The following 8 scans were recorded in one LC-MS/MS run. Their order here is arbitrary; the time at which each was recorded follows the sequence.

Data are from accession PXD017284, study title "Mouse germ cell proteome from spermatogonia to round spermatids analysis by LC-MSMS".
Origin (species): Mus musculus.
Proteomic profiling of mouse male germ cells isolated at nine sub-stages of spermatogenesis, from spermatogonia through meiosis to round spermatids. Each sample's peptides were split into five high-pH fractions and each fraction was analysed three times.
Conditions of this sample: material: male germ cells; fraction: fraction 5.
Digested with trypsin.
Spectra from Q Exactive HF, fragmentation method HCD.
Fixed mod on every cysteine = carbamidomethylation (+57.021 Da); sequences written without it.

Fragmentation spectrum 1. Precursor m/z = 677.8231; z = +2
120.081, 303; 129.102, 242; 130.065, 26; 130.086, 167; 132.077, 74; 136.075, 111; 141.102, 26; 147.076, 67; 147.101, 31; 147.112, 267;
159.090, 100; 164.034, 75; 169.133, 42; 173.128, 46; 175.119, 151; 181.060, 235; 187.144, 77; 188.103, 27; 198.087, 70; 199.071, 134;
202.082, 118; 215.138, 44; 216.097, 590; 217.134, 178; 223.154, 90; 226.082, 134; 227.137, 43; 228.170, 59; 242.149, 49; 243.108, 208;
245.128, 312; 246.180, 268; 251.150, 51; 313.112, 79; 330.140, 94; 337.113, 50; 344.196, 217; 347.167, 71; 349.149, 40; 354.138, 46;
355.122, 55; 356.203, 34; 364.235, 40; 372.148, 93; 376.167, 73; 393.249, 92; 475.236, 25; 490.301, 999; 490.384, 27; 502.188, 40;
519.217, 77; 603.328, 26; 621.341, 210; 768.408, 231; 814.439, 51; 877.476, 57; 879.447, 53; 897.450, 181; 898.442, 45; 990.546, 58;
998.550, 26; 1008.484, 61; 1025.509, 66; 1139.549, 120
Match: SQNQEFMPFVK (prob. 0.99)
Marked peaks:
| m/z | ion |
|---|---|
| 147.11 | y1 +K |
| 246.18 | y2 +V |
| 393.25 | y3 +F |
| 490.30 | y4 +P |
| 621.34 | y5 +M |
| 768.41 | y6 +F |
| 897.45 | y7 +E |
| 1025.51 | y8 +Q |
| 1139.55 | y9 +N |
| 216.10 | b2 +SQ |
| 330.14 | b3 +N |
| 129.10 | y1-H2O |
| 130.09 | y1-NH3 |
| 228.17 | y2-H2O |
| 879.45 | y7-H2O |
| 1008.48 | y8-NH3 |
| 198.09 | b2-H2O |
| 199.07 | b2-NH3 |
| 313.11 | b3-NH3 |
| 188.10 | a2 |
| 217.13 | int(PF-CO) |
| 243.11 | int(QN) |
| 245.13 | int(PF) |
| 344.20 | int(PFV) |
| 354.14 | int(NQE-H2O) |
| 372.15 | int(NQE) |
| 376.17 | int(FMP) |
| 475.24 | int(MPFV) |
| 519.22 | int(NQEF) |
| 120.08 | immonium F |
Retention time: 61.7 min

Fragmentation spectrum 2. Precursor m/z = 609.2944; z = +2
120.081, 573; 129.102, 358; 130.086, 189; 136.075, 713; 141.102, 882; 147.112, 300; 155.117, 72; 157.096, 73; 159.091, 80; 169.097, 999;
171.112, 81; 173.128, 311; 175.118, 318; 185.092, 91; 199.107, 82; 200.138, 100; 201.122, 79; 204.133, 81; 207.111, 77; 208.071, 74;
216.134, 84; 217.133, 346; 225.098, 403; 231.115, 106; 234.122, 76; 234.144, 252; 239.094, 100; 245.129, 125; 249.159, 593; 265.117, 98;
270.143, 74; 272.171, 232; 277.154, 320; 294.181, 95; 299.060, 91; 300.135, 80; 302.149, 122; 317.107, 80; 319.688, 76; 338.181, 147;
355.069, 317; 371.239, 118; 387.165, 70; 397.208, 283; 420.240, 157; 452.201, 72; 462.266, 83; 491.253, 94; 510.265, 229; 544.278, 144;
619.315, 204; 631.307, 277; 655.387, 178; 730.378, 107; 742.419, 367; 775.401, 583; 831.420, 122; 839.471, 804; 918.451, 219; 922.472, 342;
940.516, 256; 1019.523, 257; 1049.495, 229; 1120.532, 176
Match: PAMSTVSFYSK (prob. 0.99)
Marked peaks:
| m/z | ion |
|---|---|
| 147.11 | y1 +K |
| 234.14 | y2 +S |
| 397.21 | y3 +Y |
| 544.28 | y4 +F |
| 631.31 | y5 +S |
| 730.38 | y6 +V |
| 831.42 | y7 +T |
| 918.45 | y8 +S |
| 1049.50 | y9 +M |
| 1120.53 | y10 +A |
| 169.10 | b2 +PA |
| 300.14 | b3 +M |
| 387.17 | b4 +S |
| 129.10 | y1-H2O |
| 130.09 | y1-NH3 |
| 216.13 | y2-H2O |
| 141.10 | a2 |
| 120.08 | immonium F |
| 136.08 | immonium Y |
Retention time: 46.1 min

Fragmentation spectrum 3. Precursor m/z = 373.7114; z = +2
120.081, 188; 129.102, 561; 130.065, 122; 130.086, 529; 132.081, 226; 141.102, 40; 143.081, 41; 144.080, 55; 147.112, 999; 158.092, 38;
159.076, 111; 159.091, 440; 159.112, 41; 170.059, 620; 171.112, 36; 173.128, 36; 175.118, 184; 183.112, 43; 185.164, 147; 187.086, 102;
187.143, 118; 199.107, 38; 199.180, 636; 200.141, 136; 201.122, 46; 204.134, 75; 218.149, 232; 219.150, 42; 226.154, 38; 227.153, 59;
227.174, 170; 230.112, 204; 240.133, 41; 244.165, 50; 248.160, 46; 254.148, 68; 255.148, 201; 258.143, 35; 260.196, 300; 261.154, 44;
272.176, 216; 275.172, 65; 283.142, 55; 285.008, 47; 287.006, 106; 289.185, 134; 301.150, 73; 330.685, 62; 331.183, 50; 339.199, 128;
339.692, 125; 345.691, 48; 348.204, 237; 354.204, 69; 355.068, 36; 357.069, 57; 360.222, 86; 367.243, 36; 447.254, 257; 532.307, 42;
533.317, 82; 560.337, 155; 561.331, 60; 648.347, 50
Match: WISAAAK (prob. 0.99)
Marked peaks:
| m/z | ion |
|---|---|
| 147.11 | y1 +K |
| 218.15 | y2 +A |
| 289.19 | y3 +A |
| 360.22 | y4 +A |
| 447.25 | y5 +S |
| 560.34 | y6 +I |
| 129.10 | y1-H2O |
| 130.09 | y1-NH3 |
| 201.12 | y2-NH3 |
| 272.18 | a2 |
| 230.11 | int(SAA) |
| 301.15 | int(SAAA) |
| 159.09 | immonium W |
| 219.15 | y2 13C |
Retention time: 24.8 min

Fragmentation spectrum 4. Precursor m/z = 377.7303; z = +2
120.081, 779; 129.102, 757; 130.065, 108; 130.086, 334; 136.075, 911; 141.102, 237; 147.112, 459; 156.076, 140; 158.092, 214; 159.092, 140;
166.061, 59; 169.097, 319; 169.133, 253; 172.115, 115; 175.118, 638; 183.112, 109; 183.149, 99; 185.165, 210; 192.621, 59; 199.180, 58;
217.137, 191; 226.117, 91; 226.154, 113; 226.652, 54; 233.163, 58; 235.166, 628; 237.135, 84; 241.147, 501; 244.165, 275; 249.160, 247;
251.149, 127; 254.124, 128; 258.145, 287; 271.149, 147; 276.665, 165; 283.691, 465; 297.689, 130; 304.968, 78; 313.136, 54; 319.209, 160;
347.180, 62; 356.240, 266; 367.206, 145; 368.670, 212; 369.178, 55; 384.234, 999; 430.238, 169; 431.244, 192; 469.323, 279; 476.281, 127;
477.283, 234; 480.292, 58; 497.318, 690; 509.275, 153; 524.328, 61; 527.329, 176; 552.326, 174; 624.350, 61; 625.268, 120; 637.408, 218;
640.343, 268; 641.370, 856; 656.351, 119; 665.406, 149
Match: LNRLPAA (prob. 0.99)
Marked peaks:
| m/z | ion |
|---|---|
| 258.15 | y3 +PAA |
| 527.33 | y5 +RL |
| 641.37 | y6 +N |
| 384.23 | b3 +LNR |
| 497.32 | b4 +L |
| 249.16 | b4^2 |
| 297.69 | b5^2 +P |
| 665.41 | b6 +A |
| 624.35 | y6-NH3 |
| 367.21 | b3-NH3 |
| 480.29 | b4-NH3 |
| 356.24 | a3 |
| 469.32 | a4 |
| 637.41 | a6 |
Retention time: 26.6 min

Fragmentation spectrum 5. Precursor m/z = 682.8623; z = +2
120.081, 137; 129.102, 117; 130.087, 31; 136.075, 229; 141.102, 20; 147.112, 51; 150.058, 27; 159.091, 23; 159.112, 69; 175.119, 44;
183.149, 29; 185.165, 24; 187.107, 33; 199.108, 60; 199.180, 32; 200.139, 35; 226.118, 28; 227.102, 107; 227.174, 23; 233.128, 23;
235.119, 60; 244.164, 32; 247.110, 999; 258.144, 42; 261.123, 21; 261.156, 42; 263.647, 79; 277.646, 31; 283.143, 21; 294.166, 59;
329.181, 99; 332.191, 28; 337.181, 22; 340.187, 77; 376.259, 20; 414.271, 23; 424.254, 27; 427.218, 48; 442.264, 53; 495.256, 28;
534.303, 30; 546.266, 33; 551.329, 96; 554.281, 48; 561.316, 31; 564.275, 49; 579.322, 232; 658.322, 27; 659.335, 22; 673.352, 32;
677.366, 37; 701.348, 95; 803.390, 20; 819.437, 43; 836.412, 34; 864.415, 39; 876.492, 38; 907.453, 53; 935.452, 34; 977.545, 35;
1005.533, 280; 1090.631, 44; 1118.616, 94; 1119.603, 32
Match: SVAAIHPSLEIPM (prob. 0.99)
Marked peaks:
| m/z | ion |
|---|---|
| 150.06 | y1 +M |
| 247.11 | y2 +P |
| 187.11 | b2 +SV |
| 258.14 | b3 +A |
| 329.18 | b4 +A |
| 442.26 | b5 +I |
| 579.32 | b6 +H |
| 876.49 | b9 +PSL |
| 1005.53 | b10 +E |
| 1118.62 | b11 +I |
| 424.25 | b5-H2O |
| 561.32 | b6-H2O |
| 159.11 | a2 |
| 414.27 | a5 |
| 551.33 | a6 |
| 977.55 | a10 |
| 235.12 | int(HP) |
| 340.19 | int(EIP) |
| 427.22 | int(PSLE) |
Retention time: 72.3 min

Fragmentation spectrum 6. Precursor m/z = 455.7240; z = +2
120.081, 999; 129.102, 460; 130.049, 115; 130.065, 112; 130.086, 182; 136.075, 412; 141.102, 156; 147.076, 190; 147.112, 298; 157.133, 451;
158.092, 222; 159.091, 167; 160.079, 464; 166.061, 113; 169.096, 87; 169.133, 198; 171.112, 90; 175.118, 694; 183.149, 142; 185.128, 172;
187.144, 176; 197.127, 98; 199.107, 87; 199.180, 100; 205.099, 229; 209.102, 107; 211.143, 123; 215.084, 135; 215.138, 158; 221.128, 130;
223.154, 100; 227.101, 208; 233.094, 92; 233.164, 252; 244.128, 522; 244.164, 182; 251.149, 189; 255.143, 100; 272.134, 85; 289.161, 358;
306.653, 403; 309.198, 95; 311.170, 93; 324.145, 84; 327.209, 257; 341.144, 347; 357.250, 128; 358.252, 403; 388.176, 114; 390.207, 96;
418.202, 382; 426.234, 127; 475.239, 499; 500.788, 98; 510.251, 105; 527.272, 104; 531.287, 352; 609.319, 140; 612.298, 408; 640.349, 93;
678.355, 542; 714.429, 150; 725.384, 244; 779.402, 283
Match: MTFIEGGR (prob. 0.99)
Marked peaks:
| m/z | ion |
|---|---|
| 175.12 | y1 +R |
| 289.16 | y3 +GG |
| 418.20 | y4 +E |
| 531.29 | y5 +I |
| 678.36 | y6 +F |
| 779.40 | y7 +T |
| 390.21 | y7^2 |
| 233.09 | b2 +MT |
| 158.09 | y1-NH3 |
| 272.13 | y3-NH3 |
| 215.08 | b2-H2O |
| 475.24 | b4-H2O |
| 205.10 | a2 |
| 120.08 | immonium F |
Retention time: 38.2 min

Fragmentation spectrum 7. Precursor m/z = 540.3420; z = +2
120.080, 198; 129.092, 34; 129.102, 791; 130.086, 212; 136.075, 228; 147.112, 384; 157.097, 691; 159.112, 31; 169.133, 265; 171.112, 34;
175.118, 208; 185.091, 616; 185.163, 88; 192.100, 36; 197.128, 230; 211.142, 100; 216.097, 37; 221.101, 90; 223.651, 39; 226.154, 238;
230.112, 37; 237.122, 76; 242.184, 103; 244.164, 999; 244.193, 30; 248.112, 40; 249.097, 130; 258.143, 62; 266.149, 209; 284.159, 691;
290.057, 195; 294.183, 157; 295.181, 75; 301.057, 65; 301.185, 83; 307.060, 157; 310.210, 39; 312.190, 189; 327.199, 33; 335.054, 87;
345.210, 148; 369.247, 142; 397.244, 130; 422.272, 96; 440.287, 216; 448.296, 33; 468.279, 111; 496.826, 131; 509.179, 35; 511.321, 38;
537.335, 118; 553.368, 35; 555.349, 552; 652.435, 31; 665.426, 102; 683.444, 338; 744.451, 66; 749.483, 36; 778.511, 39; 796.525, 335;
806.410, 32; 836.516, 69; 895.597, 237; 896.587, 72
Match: SPVIKPLTPK (prob. 0.99)
Marked peaks:
| m/z | ion |
|---|---|
| 147.11 | y1 +K |
| 244.16 | y2 +P |
| 345.21 | y3 +T |
| 555.35 | y5 +PL |
| 683.44 | y6 +K |
| 796.53 | y7 +I |
| 895.60 | y8 +V |
| 448.30 | y8^2 |
| 496.83 | y9^2 +P |
| 185.09 | b2 +SP |
| 284.16 | b3 +V |
| 397.24 | b4 +I |
| 836.52 | b8 |
| 129.10 | y1-H2O |
| 130.09 | y1-NH3 |
| 226.15 | y2-H2O |
| 327.20 | y3-H2O |
| 440.29 | y4-H2O |
| 537.34 | y5-H2O |
| 665.43 | y6-H2O |
| 778.51 | y7-H2O |
| 266.15 | b3-H2O |
| 157.10 | a2 |
| 369.25 | a4 |
| 169.13 | int(PV-CO) |
| 197.13 | int(PV) |
| 211.14 | int(PL) |
| 242.18 | int(IK) |
| 294.18 | int(PLT-H2O) |
| 310.21 | int(PVI) |
| 312.19 | int(PLT) |
Retention time: 27.9 min

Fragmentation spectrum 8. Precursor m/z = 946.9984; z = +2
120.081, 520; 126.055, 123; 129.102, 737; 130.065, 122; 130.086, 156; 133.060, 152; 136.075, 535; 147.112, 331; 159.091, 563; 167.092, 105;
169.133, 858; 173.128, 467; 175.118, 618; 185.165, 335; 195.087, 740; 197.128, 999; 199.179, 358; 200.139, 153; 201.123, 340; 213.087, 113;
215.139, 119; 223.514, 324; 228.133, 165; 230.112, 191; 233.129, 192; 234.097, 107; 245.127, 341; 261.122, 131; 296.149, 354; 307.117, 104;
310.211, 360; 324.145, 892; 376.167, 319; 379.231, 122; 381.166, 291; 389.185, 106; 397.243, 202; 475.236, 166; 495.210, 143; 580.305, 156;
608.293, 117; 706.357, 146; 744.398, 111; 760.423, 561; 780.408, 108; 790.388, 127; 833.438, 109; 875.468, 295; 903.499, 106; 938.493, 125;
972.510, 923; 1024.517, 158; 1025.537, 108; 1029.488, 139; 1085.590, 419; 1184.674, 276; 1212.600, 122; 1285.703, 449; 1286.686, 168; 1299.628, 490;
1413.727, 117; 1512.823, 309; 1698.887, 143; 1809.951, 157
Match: HGWNLTVLPN(deam)NTGSILR (prob. 0.95)
Marked peaks:
| m/z | ion |
|---|---|
| 175.12 | y1 +R |
| 760.42 | y7 |
| 875.47 | y8 +N(deam) |
| 972.51 | y9 +P |
| 1085.59 | y10 +L |
| 1184.67 | y11 +V |
| 1285.70 | y12 +T |
| 1512.82 | y14 +NL |
| 1698.89 | y15 +W |
| 195.09 | b2 +HG |
| 381.17 | b3 +W |
| 495.21 | b4 +N |
| 608.29 | b5 +L |
| 790.39 | b7-H2O |
| 903.50 | b8-H2O |
| 167.09 | a2 |
| 938.49 | p-NH3^2 |
| 310.21 | int(VLP) |
| 159.09 | immonium W |
Retention time: 74.8 min